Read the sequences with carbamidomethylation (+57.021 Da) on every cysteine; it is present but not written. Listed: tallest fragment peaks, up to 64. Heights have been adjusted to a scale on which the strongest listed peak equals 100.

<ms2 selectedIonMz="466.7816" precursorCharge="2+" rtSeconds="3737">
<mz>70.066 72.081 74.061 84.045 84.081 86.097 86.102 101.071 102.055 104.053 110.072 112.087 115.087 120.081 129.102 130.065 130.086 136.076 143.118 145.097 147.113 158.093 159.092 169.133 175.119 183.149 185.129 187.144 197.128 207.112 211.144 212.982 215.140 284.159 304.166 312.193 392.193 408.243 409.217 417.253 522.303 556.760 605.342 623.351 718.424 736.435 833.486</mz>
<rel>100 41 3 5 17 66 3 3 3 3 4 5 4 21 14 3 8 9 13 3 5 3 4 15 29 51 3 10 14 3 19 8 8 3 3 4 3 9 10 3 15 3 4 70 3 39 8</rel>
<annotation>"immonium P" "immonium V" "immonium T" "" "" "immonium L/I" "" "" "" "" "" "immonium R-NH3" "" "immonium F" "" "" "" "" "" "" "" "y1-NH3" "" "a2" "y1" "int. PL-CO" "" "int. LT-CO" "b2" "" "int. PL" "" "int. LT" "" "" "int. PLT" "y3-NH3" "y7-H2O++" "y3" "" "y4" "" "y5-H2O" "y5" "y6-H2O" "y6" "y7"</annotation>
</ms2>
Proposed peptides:
* VPLTLSFR - 99%
Elemental formula: C44H73N11O11
Error: -0.5 ppm
Share of listed intensity explained: 81%
Protein: DNA 3'-5' helicase (SAMN04488557_0398, A0A1I7MV27)
Observed mass: 931.549 Da
Order taken from the database: S6-F7

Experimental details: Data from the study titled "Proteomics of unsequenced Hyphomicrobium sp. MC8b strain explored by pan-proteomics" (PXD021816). The material is from Hyphomicrobium sp. MC8b. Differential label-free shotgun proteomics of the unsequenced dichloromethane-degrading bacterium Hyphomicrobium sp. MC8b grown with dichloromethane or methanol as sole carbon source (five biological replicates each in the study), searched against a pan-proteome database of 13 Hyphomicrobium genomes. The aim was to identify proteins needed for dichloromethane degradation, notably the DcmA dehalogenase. Experimental condition: strain: MC8b; material: cells; medium: mineral minimal medium; time: exponential phase; genome: PRJEB40967. Digested with trypsin. The instrument was Q Exactive HF.